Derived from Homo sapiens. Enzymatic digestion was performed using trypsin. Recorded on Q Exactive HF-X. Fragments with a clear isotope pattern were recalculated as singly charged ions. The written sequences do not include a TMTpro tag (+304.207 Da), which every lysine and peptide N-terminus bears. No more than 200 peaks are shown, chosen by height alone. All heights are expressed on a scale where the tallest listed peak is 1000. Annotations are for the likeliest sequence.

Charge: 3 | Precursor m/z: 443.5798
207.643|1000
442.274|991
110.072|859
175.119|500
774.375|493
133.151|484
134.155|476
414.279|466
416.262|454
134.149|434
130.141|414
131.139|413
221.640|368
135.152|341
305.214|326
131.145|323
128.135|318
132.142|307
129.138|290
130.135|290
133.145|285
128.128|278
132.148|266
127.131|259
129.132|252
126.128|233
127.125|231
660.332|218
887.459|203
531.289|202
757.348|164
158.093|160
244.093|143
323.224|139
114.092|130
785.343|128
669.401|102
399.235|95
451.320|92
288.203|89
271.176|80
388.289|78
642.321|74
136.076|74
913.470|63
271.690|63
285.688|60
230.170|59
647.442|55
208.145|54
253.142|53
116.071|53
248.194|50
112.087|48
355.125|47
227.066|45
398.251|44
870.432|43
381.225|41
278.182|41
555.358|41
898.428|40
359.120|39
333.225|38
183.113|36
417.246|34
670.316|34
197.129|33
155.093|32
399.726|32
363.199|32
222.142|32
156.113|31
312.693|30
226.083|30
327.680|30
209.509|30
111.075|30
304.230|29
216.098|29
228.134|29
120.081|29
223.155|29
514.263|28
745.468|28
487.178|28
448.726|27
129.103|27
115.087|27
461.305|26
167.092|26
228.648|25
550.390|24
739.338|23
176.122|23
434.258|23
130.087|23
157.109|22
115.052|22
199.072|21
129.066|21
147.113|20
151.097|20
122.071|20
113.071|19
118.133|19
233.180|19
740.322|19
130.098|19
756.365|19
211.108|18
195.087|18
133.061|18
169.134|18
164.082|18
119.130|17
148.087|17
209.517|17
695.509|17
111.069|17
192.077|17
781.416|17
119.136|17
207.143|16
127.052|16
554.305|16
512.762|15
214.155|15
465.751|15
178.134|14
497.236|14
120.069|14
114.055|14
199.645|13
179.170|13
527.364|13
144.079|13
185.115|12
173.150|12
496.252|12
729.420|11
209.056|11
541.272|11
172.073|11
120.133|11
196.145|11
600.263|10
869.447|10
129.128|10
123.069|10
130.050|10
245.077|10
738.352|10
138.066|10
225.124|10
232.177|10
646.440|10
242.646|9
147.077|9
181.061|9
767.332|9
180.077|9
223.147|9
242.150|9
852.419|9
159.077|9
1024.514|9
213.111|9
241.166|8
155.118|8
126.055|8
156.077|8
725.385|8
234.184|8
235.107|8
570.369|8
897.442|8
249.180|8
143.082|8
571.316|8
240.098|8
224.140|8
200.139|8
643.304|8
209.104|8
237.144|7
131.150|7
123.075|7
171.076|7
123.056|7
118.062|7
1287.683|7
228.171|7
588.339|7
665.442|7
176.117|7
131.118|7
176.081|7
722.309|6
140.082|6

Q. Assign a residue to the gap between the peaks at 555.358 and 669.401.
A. The observed gap, 114.043, agrees with the residue mass of asparagine (N), 114.043.

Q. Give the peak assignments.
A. 175.119 -> y1 +R | 288.203 -> y2 +L | 416.262 -> y3 +Q | 531.289 -> y4 +D | 660.332 -> y5 +E | 774.375 -> y6 +N | 887.459 -> y7 +L | 221.640 -> b1 2+ +H | 555.358 -> b2 +L | 278.182 -> b2 2+ | 669.401 -> b3 +N | 399.726 -> b4 2+ +E | 913.470 -> b5 +D | 157.109 -> y1-H2O | 158.093 -> y1-NH3 | 271.176 -> y2-NH3 | 398.251 -> y3-H2O | 399.235 -> y3-NH3 | 514.263 -> y4-NH3 | 642.321 -> y5-H2O | 643.304 -> y5-NH3 | 756.365 -> y6-H2O | 757.348 -> y6-NH3 | 869.447 -> y7-H2O | 870.432 -> y7-NH3 | 781.416 -> b4-NH3 | 448.726 -> b5-NH3 2+ | 414.279 -> a1 | 527.364 -> a2 | 200.139 -> internal LN-CO | 214.155 -> internal QL-CO | 216.098 -> internal NE-CO | 226.083 -> internal NE-H2O | 227.066 -> internal ED-H2O | 228.134 -> internal LN | 242.150 -> internal QL | 244.093 -> internal NE | 245.077 -> internal ED | 359.120 -> internal NED | 487.178 -> internal NEDQ | 110.072 -> imm H | 112.087 -> imm R-NH3 | 305.214 -> tag ion | 126.128 -> reporter | 127.125 -> reporter | 127.131 -> reporter | 128.128 -> reporter | 128.135 -> reporter | 129.128 -> reporter | 129.132 -> reporter | 129.138 -> reporter | 130.135 -> reporter | 130.141 -> reporter | 131.139 -> reporter | 131.145 -> reporter | 131.150 -> reporter | 132.142 -> reporter | 132.148 -> reporter | 133.145 -> reporter | 133.151 -> reporter | 134.149 -> reporter | 134.155 -> reporter | 135.152 -> reporter | 111.075 -> imm H iso1 | 176.122 -> y1 iso1 | 222.142 -> b1 2+ iso1

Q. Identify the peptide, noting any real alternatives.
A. HLNEDQLR (prob. 0.99)

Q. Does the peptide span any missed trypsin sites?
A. None.

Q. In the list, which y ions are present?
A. y1, y2, y3, y4, y5, y6 and y7.

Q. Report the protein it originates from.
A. Troponin T, cardiac muscle (TNNT2, P45379), residues 233 to 240.